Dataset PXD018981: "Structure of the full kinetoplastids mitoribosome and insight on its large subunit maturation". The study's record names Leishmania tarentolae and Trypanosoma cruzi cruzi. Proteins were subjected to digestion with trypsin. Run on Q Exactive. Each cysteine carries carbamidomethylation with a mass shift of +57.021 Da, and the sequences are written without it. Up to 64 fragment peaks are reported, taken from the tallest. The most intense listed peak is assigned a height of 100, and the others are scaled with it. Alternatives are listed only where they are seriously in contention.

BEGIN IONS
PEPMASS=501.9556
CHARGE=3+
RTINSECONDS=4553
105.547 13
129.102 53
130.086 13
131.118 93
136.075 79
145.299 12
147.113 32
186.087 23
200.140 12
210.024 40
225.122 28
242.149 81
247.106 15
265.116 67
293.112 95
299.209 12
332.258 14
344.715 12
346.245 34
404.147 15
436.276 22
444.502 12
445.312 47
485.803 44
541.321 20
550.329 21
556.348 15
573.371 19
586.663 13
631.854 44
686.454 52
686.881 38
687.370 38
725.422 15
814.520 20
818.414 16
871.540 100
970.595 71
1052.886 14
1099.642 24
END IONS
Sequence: LQYEVGQLQVAKK - 0.99
Mods: none; Order not shown by the fragments: L1-Q2, A11-K12
Matched peaks:
129.102 → y1-H2O
130.086 → y1-NH3
136.075 → immonium Y
147.113 → y1
186.087 → int GQ
200.140 → int AK
225.122 → b2-NH3
242.149 → b2
265.116 → int YE-CO
293.112 → int YE
299.209 → int VAK
346.245 → y3
436.276 → y8 2+
445.312 → y4
485.803 → y9 2+
541.321 → y10-H2O 2+
550.329 → y10 2+
556.348 → y5-NH3
573.371 → y5
631.854 → y11 2+
686.454 → y6
686.881 → y12-H2O 2+
687.370 → y12-NH3 2+
814.520 → y7
818.414 → b7
871.540 → y8
970.595 → y9
1099.642 → y10